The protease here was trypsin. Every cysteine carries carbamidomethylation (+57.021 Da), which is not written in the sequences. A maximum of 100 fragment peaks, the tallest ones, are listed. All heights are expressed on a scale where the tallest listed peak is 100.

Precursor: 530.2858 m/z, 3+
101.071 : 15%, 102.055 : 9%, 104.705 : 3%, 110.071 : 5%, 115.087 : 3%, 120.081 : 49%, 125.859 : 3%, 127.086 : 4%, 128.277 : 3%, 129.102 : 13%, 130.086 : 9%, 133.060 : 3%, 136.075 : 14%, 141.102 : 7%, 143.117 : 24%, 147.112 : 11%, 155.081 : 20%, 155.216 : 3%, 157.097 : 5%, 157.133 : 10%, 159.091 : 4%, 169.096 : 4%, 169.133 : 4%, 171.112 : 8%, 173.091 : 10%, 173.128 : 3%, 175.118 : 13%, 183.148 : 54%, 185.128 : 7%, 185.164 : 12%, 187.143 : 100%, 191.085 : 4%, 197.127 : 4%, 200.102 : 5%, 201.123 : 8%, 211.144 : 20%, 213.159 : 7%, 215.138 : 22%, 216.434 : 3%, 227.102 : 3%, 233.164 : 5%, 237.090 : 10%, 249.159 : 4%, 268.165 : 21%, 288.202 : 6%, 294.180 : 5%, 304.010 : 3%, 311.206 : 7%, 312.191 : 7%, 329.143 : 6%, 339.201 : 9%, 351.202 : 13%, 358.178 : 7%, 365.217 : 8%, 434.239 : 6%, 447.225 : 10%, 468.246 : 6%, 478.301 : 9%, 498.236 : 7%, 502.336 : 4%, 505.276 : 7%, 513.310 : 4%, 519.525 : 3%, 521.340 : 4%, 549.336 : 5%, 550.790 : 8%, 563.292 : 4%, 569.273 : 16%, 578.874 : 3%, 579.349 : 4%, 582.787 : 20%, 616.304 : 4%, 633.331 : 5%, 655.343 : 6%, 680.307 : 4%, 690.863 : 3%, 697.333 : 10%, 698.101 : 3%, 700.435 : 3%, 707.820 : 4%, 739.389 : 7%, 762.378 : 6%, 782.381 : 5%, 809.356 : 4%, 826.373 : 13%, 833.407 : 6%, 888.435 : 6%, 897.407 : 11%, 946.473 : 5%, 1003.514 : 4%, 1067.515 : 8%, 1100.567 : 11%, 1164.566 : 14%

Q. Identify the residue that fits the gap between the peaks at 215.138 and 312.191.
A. Gap: 97.053 | Match: proline (P) | Residue mass: 97.053

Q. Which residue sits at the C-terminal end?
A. Lysine (K).

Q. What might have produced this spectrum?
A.
* TLPIPGLAEQAM[Oxidation]GFK | confident

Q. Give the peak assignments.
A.
187.143 a2+
120.081 immonium F
215.138 b2+
268.165 internal-IPG
582.787 y11++
569.273 y5+
101.071 immonium Q
1164.566 y11+
351.202 y3+
129.102 y1-H2O+
826.373 y7+
897.407 y8+
1100.567 y11-CH4SO+
147.112 y1+
697.333 y6+
102.055 immonium E
339.201 internal-PGLA
130.086 y1-NH3+
478.301 internal-PIPGL
365.217 internal-PIPG
550.790 y11-CH4SO++
1067.515 y10+
505.276 y5-CH4SO+
498.236 y4+
312.191 b3+
762.378 y7-CH4SO+
468.246 internal-PGLAE
434.239 y4-CH4SO+
833.407 y8-CH4SO+
329.143 internal-AEQ
633.331 y6-CH4SO+
549.336 internal-PIPGLA
294.180 y2+
680.307 y6-NH3+
579.349 b6+
197.127 b2-H2O+
1003.514 y10-CH4SO+

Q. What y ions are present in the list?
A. y1, y2, y3, y4, y5, y6, y7, y8, y10 and y11.

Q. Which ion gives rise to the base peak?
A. You are looking at a2+ at m/z 187.143, which corresponds to the first 2 residues (TL), charge 1+, minus CO.

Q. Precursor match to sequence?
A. We calculate m/z 530.2850, so the error is +1.6 ppm.